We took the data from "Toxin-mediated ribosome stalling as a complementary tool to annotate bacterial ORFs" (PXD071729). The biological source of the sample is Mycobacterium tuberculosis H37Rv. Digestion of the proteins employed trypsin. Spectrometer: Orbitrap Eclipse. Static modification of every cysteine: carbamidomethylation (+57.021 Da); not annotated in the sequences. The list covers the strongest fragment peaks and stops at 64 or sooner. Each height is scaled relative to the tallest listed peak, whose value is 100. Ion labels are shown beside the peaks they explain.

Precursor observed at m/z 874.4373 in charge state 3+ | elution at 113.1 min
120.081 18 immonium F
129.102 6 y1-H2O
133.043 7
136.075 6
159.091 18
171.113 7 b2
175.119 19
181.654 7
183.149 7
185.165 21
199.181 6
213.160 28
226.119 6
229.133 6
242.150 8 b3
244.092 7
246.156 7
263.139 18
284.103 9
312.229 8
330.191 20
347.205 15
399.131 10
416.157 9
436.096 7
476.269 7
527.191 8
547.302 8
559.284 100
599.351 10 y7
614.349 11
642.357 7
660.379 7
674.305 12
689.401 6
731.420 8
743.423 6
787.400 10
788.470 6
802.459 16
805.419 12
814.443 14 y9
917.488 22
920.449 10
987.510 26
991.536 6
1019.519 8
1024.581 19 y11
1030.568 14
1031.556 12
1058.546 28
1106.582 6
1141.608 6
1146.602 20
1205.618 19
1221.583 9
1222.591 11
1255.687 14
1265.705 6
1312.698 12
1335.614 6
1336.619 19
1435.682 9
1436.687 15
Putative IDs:
1) VAAAFADIAGSEFAM[Oxidation]EPISQGPGGIAK	60%
Observed mass: 2620.290 Da
Likely also present: CDCGPQLDAALAMVAR [z=2] - y1 175.119, y2 246.156, b3 436.096, y5 547.302, y7 731.420, y8 802.459, y9 917.488, y10 1030.568, y12 1255.687, y13 1312.698